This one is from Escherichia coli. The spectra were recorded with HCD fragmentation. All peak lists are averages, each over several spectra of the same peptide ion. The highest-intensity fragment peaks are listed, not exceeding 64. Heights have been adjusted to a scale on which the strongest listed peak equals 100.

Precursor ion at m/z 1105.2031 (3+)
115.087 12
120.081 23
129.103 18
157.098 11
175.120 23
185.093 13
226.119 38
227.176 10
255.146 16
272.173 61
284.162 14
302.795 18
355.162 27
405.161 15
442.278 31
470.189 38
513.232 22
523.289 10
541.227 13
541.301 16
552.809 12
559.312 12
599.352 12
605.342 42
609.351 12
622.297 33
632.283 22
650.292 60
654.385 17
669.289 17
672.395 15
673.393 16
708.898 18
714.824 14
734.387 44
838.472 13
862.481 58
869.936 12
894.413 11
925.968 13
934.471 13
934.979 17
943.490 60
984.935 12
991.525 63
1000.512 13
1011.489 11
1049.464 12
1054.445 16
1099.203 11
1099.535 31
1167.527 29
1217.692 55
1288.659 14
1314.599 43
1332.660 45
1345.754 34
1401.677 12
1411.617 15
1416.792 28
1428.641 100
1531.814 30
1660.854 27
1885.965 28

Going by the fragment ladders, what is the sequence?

A neutral mass of 3312.587 Da follows from the precursor at m/z 1105.2031 with charge 3+.

y series read C-terminus first; origin at water plus a proton (19.018):
y1 175.120: +156.102 = R
y2 272.173: +97.053 = P
y4 442.278: +170.105 = a gap that could be A + V, or G + L/I
y5 605.342: +163.064 = Y
y6 734.387: +129.045 = E
y7 862.481: +128.094 = K
y8 991.525: +129.044 = E
y10 1217.692: +226.167 = perhaps L/I + L/I
y11 1345.754: +128.062 = Q
y12 1416.792: +71.038 = A
y13 1531.814: +115.022 = D
y14 1660.854: +129.040 = E
y16 1885.965: +225.111 = a gap that could be P + Q
From the final y ion to the whole peptide (MH+): 1427.63 = a gap of unknown composition

Here is the b series, read from the N-terminus and starting from a proton (1.007):
b2 185.093: +184.086 = a gap that could be P + S
b3 284.162: +99.069 = V
b5 513.232: +229.070 = a gap that could be D + N
b6 650.292: +137.060 = H
b8 894.413: +244.121 = a gap that could be F + P, or L/I + M
b(n) 1054.445: +160.032 = a gap that could be C + G
b(n) 1167.527: +113.082 = L/I
b(n) 1314.599: +147.072 = F
b(n) 1428.641: +114.042 = N

So far the sequence reads [gap 184.086]V[gap 229.070]H[gap 244.121][gap 160.032]LFN[gap 225.111]EDAQ[gap 226.167]EKEY[gap 170.105]PR, with masses in place of the unread parts. Any L could be I.

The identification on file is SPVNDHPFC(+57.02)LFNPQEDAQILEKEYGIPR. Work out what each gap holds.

The gap of 184.086 is SP, calculated 184.085.
The gap of 229.070 is ND, calculated 229.070.
The gap of 244.121 is PF, calculated 244.121.
The gap of 160.032 is C(+57.02), calculated 160.031.
The gap of 225.111 is PQ, calculated 225.111.
The gap of 226.167 is IL, calculated 226.168.
The gap of 170.105 is GI, calculated 170.106.
The whole peptide comes to 3312.587 Da, against 3312.587 measured.

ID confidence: 99%
Fragment assignments: b12 1428.64 | y8 991.53 | y2 272.17 | b6 650.29 | y16^2 943.49 | y7 862.48 | y10 1217.69 | y22^2 1332.66 | y6 734.39 | b11 1314.60 | y5 605.34 | int(PQ) 226.12 | int(PQED) 470.19 | y11 1345.75 | a6 622.30 | prec-NH3^3 1099.54 | y4 442.28 | y13 1531.81 | b10 1167.53 | y12 1416.79 | y16 1885.97 | y14 1660.85 | int(PQE) 355.16 | y1 175.12 | immonium F 120.08 | b5 513.23 | b6-H2O 632.28 | y12^2 708.90 | y16-NH3^2 934.98 | int(PQEDAQ) 669.29 | y2-NH3 255.15 | b9 1054.45 | int(PFC(+57.02)) 405.16 | b12-NH3 1411.62 | b3 284.16 | b12^2 714.82 | b2 185.09 | int(PQEDA) 541.23 | y17^2 1000.51 | y9^2 552.81 | y10^2 609.35 | b17^2 984.94 | prec-H2O^3 1099.20 | a2 157.10 | b8 894.41 | int(IL) 227.18